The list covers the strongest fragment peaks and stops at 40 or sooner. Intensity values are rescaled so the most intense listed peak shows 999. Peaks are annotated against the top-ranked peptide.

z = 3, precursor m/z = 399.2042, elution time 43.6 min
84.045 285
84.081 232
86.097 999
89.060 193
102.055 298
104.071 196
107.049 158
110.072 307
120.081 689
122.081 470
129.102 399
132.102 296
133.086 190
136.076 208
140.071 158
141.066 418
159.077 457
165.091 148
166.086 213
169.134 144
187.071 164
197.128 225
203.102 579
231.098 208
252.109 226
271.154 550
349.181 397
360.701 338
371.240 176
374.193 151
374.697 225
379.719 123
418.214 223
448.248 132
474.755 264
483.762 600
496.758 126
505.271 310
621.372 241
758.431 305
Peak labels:
y1: 166.086
y5: 621.372
y6: 758.431
y6^2+: 379.719
y7^2+: 448.248
y8^2+: 505.271
b2: 187.071
y8-NH3^2+: 496.758
a2: 159.077
E-H2O immonium: 84.045
L/I immonium: 86.097
E immonium: 102.055
H immonium: 110.072
F immonium: 120.081
Interpretation: GENHHLRVSF (high)
Modifications: none
Molecular formula: C52H78N18O15
Calculated monoisotopic mass: 1194.5894 Da
Precursor error: +1.1 ppm
Explained intensity: 39%
Backbone bonds with an ion: 5 of 9
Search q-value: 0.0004

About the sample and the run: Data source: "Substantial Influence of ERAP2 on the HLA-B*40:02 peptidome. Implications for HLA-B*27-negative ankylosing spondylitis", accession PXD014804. The analysed material came from Homo sapiens. Experimental condition: strain: HMy2.C1R transfected with HLA-B*40:02; material: B lymphoblastoid cells; extract: HLA class I-bound peptides (W6/32 immunoaffinity, acid elution). Which protease was used? None; the peptides were measured undigested. How were the spectra acquired? On Q Exactive, using HCD.